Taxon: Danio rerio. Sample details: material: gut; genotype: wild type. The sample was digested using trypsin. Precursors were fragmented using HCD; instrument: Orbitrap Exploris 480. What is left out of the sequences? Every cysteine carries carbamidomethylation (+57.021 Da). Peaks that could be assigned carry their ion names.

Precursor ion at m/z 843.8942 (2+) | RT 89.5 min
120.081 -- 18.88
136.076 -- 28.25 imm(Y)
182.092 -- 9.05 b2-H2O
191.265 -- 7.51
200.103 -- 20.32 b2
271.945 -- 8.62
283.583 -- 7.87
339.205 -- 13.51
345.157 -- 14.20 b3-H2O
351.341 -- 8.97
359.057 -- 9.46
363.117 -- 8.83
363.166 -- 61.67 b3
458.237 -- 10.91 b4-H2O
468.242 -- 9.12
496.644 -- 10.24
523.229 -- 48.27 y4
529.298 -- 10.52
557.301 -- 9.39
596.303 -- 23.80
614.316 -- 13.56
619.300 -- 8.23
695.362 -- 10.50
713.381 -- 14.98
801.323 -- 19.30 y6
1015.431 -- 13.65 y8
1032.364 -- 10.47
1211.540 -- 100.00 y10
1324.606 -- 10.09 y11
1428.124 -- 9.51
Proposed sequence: QAYLPVVDYN[Deamidated]TCSR, probability 90%
Formula: C73H111N19O25S; Error: +1.1 ppm; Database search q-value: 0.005; Order not fixed by the main ion series: Q1-A2, P5-V6, V7-D8, Y9-N10, T11-R14